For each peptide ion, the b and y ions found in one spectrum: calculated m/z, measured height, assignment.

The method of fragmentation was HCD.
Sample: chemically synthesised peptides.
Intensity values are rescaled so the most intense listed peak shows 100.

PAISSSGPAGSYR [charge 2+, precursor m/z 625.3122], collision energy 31
169.097;89 b2 / 175.119;11 y1 / 282.181;24 b3 /
325.666;3 y6++ / 369.213;16 b4 / 456.245;5 b5 /
541.267;3 y11++ / 650.326;15 y6 / 707.347;33 y7 /
794.379;32 y8 / 881.411;46 y9 / 968.443;100 y10 /
1081.527;39 y11 / 1152.564;17 y12

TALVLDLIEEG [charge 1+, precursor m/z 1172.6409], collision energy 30
173.092;15 b2 / 286.176;89 b3 / 334.124;4 y3 /
385.245;66 b4 / 498.329;31 b5 / 613.356;100 b6 /
726.440;65 b7 / 839.524;11 b8

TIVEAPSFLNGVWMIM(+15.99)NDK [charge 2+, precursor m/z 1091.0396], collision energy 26
147.113;1 y1 / 215.139;41 b2 / 262.140;5 y2 /
314.207;28 b3 / 376.183;11 y3 / 443.250;47 b4 /
514.287;60 b5 / 523.218;43 y4 / 611.340;5 b6 /
636.302;22 y5 / 698.372;5 b7 / 767.343;31 y6 /
834.400;100 y14++ / 845.440;10 b8 / 869.918;47 y15++ /
934.440;10 y16++ / 953.422;63 y7 / 958.524;10 b9 /
983.974;19 y17++ / 1052.490;5 y8 / 1072.567;8 b10 /
1109.512;28 y9 / 1129.589;3 b11 / 1223.555;34 y10 /
1228.657;12 b12 / 1336.639;26 y11 / 1414.737;2 b13 /
1483.707;9 y12 / 1545.777;2 b14 / 1570.739;6 y13 /
1667.792;69 y14 / 1738.829;8 y15 / 1867.872;2 y16

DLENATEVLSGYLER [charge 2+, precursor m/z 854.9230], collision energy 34
175.119;78 y1 / 229.118;71 b2 / 304.162;15 y2 /
358.161;34 b3 / 417.246;19 y3 / 472.204;13 b4 /
543.241;31 b5 / 580.309;10 y4 / 637.330;44 y5 /
644.289;4 b6 / 724.362;93 y6 / 773.331;5 b7 /
837.446;100 y7 / 936.515;66 y8 / 1065.557;46 y9 /
1166.605;67 y10 / 1237.642;17 y11 / 1351.685;17 y12

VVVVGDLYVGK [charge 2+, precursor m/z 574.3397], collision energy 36
147.113;10 y1 / 199.144;100 b2 / 204.134;21 y2 /
298.213;20 b3 / 303.203;32 y3 / 466.266;20 y4 /
579.350;15 y5 / 694.377;4 y6 / 751.398;41 y7 /
850.467;29 y8 / 949.535;26 y9 / 1048.604;2 y10

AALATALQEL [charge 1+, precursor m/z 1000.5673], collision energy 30
132.102;12 y1 / 256.166;47 b3 / 261.145;4 y2 /
327.203;47 b4 / 389.203;20 y3 / 428.250;56 b5 /
499.287;100 b6 / 502.287;5 y4 / 573.324;4 y5 /
612.372;32 b7 / 740.430;12 b8 / 869.473;11 b9

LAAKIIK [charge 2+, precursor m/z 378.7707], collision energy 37
147.113;38 y1 / 185.128;26 b2 / 256.166;3 b3 /
260.197;35 y2 / 286.710;3 y5++ / 322.229;5 y6++ /
373.281;26 y3 / 384.261;100 b4 / 497.345;23 b5 /
501.376;11 y4 / 572.413;15 y5 / 643.450;18 y6

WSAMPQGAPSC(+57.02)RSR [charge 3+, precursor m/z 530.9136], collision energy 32
175.119;3 y1 / 274.119;6 b2 / 345.156;8 b3 /
381.687;3 y6++ / 417.206;2 y7++ / 445.717;7 y8++ /
509.746;5 y9++ / 558.272;100 y10++ / 623.793;19 y11++ /
659.311;54 y12++ / 702.827;64 y13++ / 762.368;2 y6 /
890.426;2 y8

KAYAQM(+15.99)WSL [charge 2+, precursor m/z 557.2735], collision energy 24
132.102;43 y1 / 200.139;8 b2 / 219.134;93 y2 /
281.653;2 b5++ / 355.171;17 b6++ / 363.203;22 b3 /
405.213;22 y3 / 448.210;35 b7++ / 491.726;92 b8++ /
552.249;22 y4 / 562.298;28 b5 / 680.307;12 y5 /
709.334;73 b6 / 751.344;12 y6 / 895.413;100 b7 /
914.408;7 y7 / 982.445;62 b8